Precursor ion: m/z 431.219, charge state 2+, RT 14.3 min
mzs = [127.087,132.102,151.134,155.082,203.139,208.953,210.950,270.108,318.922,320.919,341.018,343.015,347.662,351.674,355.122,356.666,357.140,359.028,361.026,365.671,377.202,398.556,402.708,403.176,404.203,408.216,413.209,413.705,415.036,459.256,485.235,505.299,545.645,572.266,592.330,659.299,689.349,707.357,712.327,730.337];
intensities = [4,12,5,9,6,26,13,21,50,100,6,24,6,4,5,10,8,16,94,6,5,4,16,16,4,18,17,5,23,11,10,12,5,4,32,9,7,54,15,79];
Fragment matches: {"127.087": "a2", "132.102": "y1", "155.082": "b2", "203.139": "y2", "270.108": "b3", "356.666": "b8-H2O^2", "357.140": "b4", "365.671": "b8^2", "377.202": "y4", "402.708": "y8^2", "485.235": "b5", "505.299": "y5", "572.266": "b6", "592.330": "y6", "659.299": "b7", "689.349": "y7-H2O", "707.357": "y7", "712.327": "b8-H2O", "730.337": "b8"}
Candidate: GPDSKSSAL
ID confidence: confident, 99%
Intensity explained: 41%
Backbone bonds with an ion: 8 of 8
Protein match: Neutrophil cytosol factor 4 (NCF4, Q15080)
Residues whose order the peaks leave open: none

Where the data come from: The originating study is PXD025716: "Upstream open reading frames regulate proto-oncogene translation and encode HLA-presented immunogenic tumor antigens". Organism of origin: Homo sapiens. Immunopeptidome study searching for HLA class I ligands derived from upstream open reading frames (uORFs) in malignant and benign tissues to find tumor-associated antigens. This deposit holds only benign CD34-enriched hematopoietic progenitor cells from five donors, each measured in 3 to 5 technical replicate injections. Sample conditions: material: CD34-enriched hematopoietic progenitor cells from mobilized blood; clinical group: benign (no hematological malignancy); extract: HLA class I peptides (W6/32 immunoaffinity); method: nano-LC-MS/MS, Orbitrap Fusion Lumos, CID, positive. Was there a digestion step? No, the peptides were measured without protease treatment. The data were collected using CID fragmentation.